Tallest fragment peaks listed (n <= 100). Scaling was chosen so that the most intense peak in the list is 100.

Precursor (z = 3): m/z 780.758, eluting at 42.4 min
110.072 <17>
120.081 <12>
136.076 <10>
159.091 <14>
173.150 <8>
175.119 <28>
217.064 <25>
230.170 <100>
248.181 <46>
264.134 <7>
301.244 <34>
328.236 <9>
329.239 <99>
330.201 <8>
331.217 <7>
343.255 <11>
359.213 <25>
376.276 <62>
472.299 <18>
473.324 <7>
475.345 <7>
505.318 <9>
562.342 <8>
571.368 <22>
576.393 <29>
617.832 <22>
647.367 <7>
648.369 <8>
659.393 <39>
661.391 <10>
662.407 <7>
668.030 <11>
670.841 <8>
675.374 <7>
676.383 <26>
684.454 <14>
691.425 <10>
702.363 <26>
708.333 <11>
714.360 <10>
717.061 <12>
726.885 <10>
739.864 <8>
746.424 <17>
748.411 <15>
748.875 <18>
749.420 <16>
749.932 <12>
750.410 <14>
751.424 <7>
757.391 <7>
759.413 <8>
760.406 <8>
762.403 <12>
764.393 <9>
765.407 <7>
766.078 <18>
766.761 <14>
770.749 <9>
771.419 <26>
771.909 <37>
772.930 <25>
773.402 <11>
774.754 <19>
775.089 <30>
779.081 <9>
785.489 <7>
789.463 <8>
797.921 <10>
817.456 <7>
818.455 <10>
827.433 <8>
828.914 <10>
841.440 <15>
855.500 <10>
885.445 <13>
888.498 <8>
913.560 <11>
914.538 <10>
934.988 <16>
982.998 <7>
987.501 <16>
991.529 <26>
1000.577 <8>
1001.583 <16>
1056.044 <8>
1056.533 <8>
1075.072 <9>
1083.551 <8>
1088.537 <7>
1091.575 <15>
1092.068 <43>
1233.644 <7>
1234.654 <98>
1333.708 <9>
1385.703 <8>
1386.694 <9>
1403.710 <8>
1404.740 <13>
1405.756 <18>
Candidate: unidentified
Observed mass: 2339.252 Da

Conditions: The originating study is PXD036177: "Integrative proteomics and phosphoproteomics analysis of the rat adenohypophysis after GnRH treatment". The sample derives from Rattus norvegicus. Recorded for this sample: material: adenohypophysis; multiplexed conditions: negative control and GnRH (gonadorelin) treated. The digestion used trypsin. The fragmentation method was HCD, and the measurements were made on Q Exactive HF.